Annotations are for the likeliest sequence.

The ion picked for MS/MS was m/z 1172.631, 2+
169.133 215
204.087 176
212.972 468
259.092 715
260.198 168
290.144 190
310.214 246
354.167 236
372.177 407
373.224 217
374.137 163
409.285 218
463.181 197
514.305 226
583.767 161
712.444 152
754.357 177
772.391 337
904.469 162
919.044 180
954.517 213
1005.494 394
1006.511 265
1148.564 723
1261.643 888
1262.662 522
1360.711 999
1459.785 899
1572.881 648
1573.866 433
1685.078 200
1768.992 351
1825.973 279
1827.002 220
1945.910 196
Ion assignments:
m/z 1360.711: y12
m/z 1459.785: y13
m/z 1261.643: y11
m/z 1148.564: y10
m/z 259.092: b2
m/z 1572.881: y14
m/z 372.177: b3
m/z 1005.494: y9
m/z 1768.992: y16
m/z 772.391: b7
m/z 310.214: internal PVL
m/z 354.167: b3-H2O
m/z 260.198: y2
m/z 904.469: y8
Putative peptide: EEIFGPVLVVLE(+14.02)TDTLDEAIK (90%)
Chemical formula: C107H174N22O36; Calculated monoisotopic mass: 2343.2461 Da; Residues whose order the peaks leave open: F4-G5, P6-V7, D14-A19, I20-K21

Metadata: The sample material stems from Bos taurus. Conditions of this sample: strain: German Holstein; material: kidney cortex and medulla; medium: total mixed ration, 15% crude protein. The digestion used trypsin. Measured on Q Exactive HF.